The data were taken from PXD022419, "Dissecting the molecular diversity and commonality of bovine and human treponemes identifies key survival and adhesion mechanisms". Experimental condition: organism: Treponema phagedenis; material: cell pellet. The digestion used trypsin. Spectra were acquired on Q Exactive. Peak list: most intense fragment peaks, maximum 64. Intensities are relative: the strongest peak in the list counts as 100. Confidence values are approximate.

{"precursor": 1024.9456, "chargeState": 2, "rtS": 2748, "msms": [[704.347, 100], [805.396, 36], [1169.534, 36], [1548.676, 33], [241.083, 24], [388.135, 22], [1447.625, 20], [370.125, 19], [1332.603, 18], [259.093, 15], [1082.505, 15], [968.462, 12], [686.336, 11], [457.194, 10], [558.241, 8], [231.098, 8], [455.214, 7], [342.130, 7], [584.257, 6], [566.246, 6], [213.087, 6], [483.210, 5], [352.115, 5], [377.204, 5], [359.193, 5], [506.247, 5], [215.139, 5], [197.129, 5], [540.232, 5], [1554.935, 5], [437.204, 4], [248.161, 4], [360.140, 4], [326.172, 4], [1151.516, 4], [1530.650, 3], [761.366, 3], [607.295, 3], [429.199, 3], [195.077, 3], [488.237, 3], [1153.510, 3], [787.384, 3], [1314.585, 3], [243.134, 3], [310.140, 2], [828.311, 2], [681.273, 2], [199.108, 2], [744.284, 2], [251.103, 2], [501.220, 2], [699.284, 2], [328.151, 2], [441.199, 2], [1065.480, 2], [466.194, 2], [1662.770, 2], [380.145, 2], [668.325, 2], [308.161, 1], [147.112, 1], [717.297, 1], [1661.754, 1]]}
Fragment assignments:
y1 147.11
y2 248.16
y3 377.20
y4 506.25
y5 607.30
y6 704.35
y7 805.40
y8 968.46
y9 1082.51
y10 1169.53
y11 1332.60
y12 1447.63
y13 1548.68
y14 1661.75
b2 259.09
b3 388.14
b4 501.22
b6 717.30
y3-18 359.19
y4-18 488.24
y6-18 686.34
y7-18 787.38
y9-17 1065.48
y10-18 1151.52
y11-18 1314.59
y13-18 1530.65
b2-18 241.08
b3-18 370.13
b4-18 483.21
b5-18 584.26
b6-18 699.28
a2 231.10
a3 360.14
internal-IT-18 197.13
internal-TP 199.11
internal-IT 215.14
internal-EI 243.13
internal-YS 251.10
internal-PTE-18 310.14
internal-PTE 328.15
internal-TDY 380.15
internal-TPTE 429.20
internal-PTEE 457.19
internal-SNYT 466.19
internal-PTEET 558.24
y14 13C 1662.77
Interpretation: EEEITDYSNYTPTEETK
Certainty: high
PTMs: none
Cleavages seen: 15 of 16
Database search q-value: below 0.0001
Protein match: Small ribosomal subunit protein uS2 (rpsB, A0A0B7GX46)
Location: 255-271
Order taken from the database: none